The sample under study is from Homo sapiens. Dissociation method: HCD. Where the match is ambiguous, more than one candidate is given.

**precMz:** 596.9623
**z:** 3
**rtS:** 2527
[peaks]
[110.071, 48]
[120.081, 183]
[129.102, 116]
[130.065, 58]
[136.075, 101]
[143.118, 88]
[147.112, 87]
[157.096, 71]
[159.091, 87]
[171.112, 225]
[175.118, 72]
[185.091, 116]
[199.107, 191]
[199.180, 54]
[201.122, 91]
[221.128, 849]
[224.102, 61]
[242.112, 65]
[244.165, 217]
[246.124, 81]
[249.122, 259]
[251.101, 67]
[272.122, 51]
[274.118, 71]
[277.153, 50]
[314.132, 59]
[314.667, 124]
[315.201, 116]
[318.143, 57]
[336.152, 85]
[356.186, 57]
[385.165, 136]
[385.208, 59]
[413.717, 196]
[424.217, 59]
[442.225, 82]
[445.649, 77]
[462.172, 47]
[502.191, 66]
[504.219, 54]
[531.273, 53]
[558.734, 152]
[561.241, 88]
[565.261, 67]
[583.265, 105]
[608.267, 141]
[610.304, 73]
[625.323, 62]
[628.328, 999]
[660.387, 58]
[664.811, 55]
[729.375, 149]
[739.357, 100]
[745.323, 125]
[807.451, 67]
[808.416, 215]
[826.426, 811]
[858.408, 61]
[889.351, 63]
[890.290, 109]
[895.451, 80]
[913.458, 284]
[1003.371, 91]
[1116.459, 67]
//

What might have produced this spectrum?
1) TFSWGPSLSPTPSEAPK, very strong

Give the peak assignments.
147.112 → y1
244.165 → y2
315.201 → y3
531.273 → y5
628.328 → y6
314.667 → y6 2+
729.375 → y7
826.426 → y8
413.717 → y8 2+
913.458 → y9
249.122 → b2
336.152 → b3
129.102 → y1-H2O
356.186 → y7-H2O 2+
808.416 → y8-H2O
895.451 → y9-H2O
625.323 → y13-H2O 2+
318.143 → b3-H2O
504.219 → b4-H2O
561.241 → b5-H2O
745.323 → b7-H2O
858.408 → b8-H2O
221.128 → a2
157.096 → int PS-CO
171.112 → int PT-CO
185.091 → int PS
199.107 → int PT
201.122 → int SL
224.102 → int GPS-H2O
242.112 → int GPS
246.124 → int SW-CO
274.118 → int SW
314.132 → int PSE
385.208 → int PSLS
120.081 → imm F
159.091 → imm W